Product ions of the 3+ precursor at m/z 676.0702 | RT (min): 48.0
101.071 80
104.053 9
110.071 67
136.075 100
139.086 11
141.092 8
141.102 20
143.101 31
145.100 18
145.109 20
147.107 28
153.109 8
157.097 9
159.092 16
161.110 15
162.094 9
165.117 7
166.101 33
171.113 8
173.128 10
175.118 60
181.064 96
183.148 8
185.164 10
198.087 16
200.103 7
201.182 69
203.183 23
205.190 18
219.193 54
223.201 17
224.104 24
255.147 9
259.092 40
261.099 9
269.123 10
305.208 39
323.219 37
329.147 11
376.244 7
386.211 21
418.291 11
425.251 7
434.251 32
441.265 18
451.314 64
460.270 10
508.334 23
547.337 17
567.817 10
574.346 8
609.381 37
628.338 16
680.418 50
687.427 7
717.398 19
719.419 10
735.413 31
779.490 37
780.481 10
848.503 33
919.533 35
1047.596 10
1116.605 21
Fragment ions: y1 = 451.31, y2 = 508.33, y3 = 609.38, y4 = 680.42, y5 = 779.49, b1 = 434.25, b2 = 547.34, b4 = 735.41, b5 = 848.50, b6 = 919.53, b7 = 1047.60, b4-H2O = 717.40, b8-H2O = 1116.61, Q immonium = 101.07, cleaved tag = 305.21
Sequences that fit: {"[+304.2054]-ELSTIAQSIVATGK[+304.2054]": "99%"}
Monoisotopic mass: 2025.1931 Da
Share of listed intensity explained: 33%
Cleavages seen: 11 of 13
Protein's organism: Ctenopharyngodon idella
Precursor neutral mass: 2025.189 Da

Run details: Proteins were digested with trypsin. Run on Q Exactive.